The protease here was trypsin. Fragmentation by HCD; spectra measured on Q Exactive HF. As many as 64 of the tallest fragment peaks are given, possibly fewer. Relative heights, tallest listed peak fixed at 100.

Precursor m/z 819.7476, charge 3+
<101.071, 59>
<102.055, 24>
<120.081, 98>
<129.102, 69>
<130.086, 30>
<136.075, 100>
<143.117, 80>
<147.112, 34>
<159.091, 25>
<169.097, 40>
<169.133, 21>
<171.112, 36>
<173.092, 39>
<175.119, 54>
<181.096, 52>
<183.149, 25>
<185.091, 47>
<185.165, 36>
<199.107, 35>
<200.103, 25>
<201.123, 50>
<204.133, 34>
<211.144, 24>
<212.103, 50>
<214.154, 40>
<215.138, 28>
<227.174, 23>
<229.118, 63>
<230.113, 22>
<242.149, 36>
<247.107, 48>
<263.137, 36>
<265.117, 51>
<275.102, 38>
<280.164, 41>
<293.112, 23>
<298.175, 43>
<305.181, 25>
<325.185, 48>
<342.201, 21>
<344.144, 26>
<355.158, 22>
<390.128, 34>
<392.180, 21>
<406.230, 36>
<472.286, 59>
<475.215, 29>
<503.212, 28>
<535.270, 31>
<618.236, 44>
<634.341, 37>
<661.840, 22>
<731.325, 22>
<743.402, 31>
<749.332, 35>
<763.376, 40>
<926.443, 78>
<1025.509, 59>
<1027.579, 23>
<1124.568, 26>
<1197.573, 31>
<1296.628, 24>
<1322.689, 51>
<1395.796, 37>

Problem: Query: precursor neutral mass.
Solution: Take the m/z, subtract 1.00728, multiply what remains by 3, and you get 2456.221 Da.

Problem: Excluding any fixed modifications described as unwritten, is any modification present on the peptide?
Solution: None to report.

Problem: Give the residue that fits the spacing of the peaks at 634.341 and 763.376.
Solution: The match is glutamate (E): gap 129.035, residue mass 129.043.

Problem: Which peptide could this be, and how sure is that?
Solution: EYDLDLITTAPTVVYEVETTGK
Probability: 99%

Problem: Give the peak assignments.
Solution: y1 (147.112), y2 (204.133), y3 (305.181), y4 (406.230), y5 (535.270), y6 (634.341), y7 (763.376), y8 (926.443), y9 (1025.509), y10 (1124.568), y12 (1322.689), y12^2+ (661.840), b2 (293.112), b6 (749.332), y1-H2O (129.102), y1-NH3 (130.086), b2-H2O (275.102), b3-H2O (390.128), b4-H2O (503.212), b5-H2O (618.236), b6-H2O (731.325), a1 (102.055), a2 (265.117), int(PTV-H2O) (280.164), int(PTV) (298.175), int(LDL) (342.201), int(DLD) (344.144), int(YDL) (392.180), imm. Y (136.075)

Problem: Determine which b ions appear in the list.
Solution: b2 and b6.